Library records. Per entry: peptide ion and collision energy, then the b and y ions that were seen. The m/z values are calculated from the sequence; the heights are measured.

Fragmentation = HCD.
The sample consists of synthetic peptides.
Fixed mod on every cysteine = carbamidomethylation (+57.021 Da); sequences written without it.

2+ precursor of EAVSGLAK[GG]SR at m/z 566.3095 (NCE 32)
175.119 50 y_1
201.087 619 b_2
262.151 150 y_2
300.155 100 b_3
344.709 50 y_5 2+
373.219 40 y_6 2+
387.187 30 b_4
416.735 130 y_7 2+
444.209 20 b_5
466.270 60 y_8 2+
504.289 240 y_3
557.293 40 b_6
575.326 629 y_4
688.410 180 y_5
745.432 529 y_6
832.464 999 y_7
931.532 150 y_8

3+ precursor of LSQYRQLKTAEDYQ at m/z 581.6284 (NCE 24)
147.076 999 y_1
201.123 60 b_2
310.140 130 y_2
329.182 20 b_3
509.296 20 b_8 2+
559.819 30 b_9 2+
595.338 30 b_10 2+
648.346 40 b_5
659.859 110 b_11 2+
707.852 30 y_11 2+
717.373 929 b_12 2+
771.881 60 y_12 2+
776.405 60 b_6
798.904 639 b_13 2+
815.397 80 y_13 2+
889.489 180 b_7
1017.584 30 b_8

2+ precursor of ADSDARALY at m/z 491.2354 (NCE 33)
182.081 539 y_1
187.071 440 b_2
274.103 60 b_3
295.165 40 y_2
308.638 20 b_6 2+
344.156 20 b_7 2+
366.202 10 y_3
389.130 20 b_4
522.303 110 y_4
593.341 969 y_5
616.269 150 b_6
687.306 240 b_7
708.367 350 y_6
795.400 999 y_7
800.390 230 b_8
910.427 280 y_8

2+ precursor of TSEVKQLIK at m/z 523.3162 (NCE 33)
147.113 999 y_1
189.087 559 b_2
260.197 350 y_2
318.130 370 b_3
337.179 30 b_6 2+
364.755 180 y_6 2+
373.281 170 y_3
393.721 30 b_7 2+
417.198 150 b_4
429.276 150 y_7 2+
472.792 869 y_8 2+
501.340 340 y_4
545.293 100 b_5
629.434 749 y_5
673.352 380 b_6
728.503 779 y_6
786.436 619 b_7
857.545 629 y_7
899.520 170 b_8
944.578 200 y_8

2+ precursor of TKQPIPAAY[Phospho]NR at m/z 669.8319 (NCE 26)
175.119 10 y_1
230.150 320 b_2
358.208 559 b_3
386.163 160 y_6 2+
442.705 20 y_7 2+
491.231 20 y_8 2+
532.192 30 y_3
555.261 190 y_9 2+
568.345 200 b_5
603.229 30 y_4
619.308 30 y_10 2+
674.266 20 y_5
736.435 10 b_7
771.319 589 y_6
807.472 10 b_8
884.403 20 y_7
981.455 999 y_8

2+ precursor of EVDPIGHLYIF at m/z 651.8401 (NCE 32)
166.086 999 y_1
229.118 190 b_2
279.170 340 y_2
344.145 50 b_3
374.685 20 b_7 2+
441.198 20 b_4
480.271 40 y_8 2+
611.304 20 b_6
692.377 70 y_5
748.362 220 b_7
749.398 150 y_6
861.446 340 b_8
959.535 340 y_8
1024.510 500 b_9
1074.562 170 y_9
1137.594 100 b_10

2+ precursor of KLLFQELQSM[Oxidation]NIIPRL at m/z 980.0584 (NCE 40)
242.186 160 b_2
288.203 50 y_2
355.270 270 b_3
385.256 999 y_3
498.340 390 y_4
502.339 110 b_4
611.424 90 y_5
630.397 60 b_5
725.467 180 y_6
759.440 70 b_6
872.524 80 b_7
959.534 80 y_8
1000.583 30 b_8
1087.615 80 b_9
1200.677 50 y_10
1329.719 40 y_11